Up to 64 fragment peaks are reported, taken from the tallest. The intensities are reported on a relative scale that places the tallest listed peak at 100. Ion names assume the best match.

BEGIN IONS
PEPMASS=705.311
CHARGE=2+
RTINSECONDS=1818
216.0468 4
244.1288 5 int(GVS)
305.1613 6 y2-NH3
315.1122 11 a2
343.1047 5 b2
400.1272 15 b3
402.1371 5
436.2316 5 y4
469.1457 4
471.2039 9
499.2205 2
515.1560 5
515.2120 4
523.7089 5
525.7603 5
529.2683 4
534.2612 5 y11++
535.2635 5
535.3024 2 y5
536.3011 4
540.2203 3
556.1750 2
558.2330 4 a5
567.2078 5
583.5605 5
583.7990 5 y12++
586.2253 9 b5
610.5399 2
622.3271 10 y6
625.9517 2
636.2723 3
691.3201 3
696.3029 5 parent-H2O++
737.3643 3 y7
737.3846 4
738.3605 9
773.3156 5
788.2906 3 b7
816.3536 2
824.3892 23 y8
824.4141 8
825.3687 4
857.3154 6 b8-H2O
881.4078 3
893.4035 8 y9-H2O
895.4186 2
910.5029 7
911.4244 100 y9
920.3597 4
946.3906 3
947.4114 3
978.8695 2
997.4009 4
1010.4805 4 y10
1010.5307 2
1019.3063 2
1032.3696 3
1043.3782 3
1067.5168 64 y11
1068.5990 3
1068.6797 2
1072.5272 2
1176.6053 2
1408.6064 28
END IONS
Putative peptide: Y(+79.97)VGVSSDSVGGFR (confidence 99%)
Chemical formula: C58H89N16O23P
Share of listed intensity explained: 61%
Bond coverage: 9 of 12
Protein's organism: Homo sapiens
Neutral mass: 1408.607 Da
Order taken from the database: G10-R13

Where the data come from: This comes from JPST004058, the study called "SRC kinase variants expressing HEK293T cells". The biological source of the sample is Homo sapiens. The sample: strain: HEK293T; material: cell lysate; extract: TiO2 phosphopeptide enrichment. For digestion, trypsin was used.